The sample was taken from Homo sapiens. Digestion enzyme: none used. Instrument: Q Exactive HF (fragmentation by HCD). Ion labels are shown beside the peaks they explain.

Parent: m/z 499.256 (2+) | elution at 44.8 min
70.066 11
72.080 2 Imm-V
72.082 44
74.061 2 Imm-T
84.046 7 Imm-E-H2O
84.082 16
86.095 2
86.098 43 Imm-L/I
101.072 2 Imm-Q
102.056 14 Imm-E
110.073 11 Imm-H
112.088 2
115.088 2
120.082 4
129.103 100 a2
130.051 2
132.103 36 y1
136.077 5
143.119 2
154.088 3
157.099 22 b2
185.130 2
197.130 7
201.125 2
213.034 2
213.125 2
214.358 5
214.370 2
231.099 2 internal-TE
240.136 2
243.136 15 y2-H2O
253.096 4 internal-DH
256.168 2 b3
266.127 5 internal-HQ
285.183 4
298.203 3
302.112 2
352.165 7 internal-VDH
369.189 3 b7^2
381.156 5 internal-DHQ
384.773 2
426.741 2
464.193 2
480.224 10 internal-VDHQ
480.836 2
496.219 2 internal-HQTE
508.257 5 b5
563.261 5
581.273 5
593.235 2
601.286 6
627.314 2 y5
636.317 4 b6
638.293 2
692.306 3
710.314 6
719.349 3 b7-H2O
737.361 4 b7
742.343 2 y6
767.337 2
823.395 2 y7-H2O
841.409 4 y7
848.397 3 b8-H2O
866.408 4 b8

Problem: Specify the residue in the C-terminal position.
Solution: Leucine or isoleucine, written L/I.

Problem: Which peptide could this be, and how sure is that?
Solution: GVVDHQTEL
Conf.: 0.99

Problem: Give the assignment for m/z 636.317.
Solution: You are looking at b6 at m/z 636.317, which corresponds to the first 6 residues (GVVDHQ), charge 1+.

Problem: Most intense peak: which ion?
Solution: What appears at m/z 129.103 is a2, namely the first 2 residues (GV), charge 1+, minus CO.

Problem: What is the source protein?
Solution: E1A-binding protein p400 (EP400, Q96L91), residues 964 to 972.